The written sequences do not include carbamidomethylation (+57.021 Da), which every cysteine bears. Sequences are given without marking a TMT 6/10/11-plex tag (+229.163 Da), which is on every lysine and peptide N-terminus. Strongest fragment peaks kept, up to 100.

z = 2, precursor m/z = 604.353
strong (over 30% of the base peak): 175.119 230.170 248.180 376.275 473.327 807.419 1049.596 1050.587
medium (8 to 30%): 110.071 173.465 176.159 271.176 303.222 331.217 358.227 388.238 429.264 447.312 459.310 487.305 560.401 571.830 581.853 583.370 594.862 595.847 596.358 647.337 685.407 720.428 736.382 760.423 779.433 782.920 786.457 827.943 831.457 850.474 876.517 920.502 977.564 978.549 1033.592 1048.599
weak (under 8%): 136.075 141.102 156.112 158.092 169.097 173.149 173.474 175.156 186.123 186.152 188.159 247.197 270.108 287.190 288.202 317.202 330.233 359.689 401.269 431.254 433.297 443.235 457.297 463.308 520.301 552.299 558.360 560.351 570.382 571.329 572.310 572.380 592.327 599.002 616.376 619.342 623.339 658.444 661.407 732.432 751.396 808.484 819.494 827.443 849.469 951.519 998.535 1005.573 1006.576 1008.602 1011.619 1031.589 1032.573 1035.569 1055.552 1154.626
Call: QAYSGAIIR 99%
Modifications: only the fixed ones
Chemical formula: C51[13C]4H91N14[15N]O15
Share of listed intensity explained: 23%
Bonds covered: 7 of 8
Organism: Chaetomium thermophilum
Neutral mass: 1206.691 Da
Fragment annotation:
mz,ion
136.08,imm Y
158.09,y1-17
175.12,y1
230.17,whole tag
271.18,y2-17
288.20,y2
330.23,a1
358.23,b1
401.27,a2
429.26,b2
592.33,b3
616.38,y6
736.38,b5
779.43,y7
807.42,b6
850.47,y8
920.50,b7
1033.59,b8
Probable second peptide in the scan: TGVCIAK, 2+, precursor 603.87. Ions: y1 376.28, b2 388.24, y2 447.31, b3 487.31, b4 647.34, y4 720.43, b5 760.42, y5 819.49, b6 831.46, y6 876.52

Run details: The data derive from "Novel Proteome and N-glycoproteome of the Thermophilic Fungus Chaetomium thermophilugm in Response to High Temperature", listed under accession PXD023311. The origin of the sample is Thermochaetoides thermophila. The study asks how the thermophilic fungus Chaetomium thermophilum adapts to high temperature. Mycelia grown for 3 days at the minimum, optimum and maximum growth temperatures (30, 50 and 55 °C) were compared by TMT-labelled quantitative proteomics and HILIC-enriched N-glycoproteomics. Recorded for this sample: strain: CGMCC 3.17990; material: mycelium; medium: CCM medium; time: 3 days growth; temperature: 30, 50 and 55 °C mixed in one TMT set; fraction: 18. The protease here was trypsin. Spectra were recorded on Q Exactive Plus using HCD fragmentation.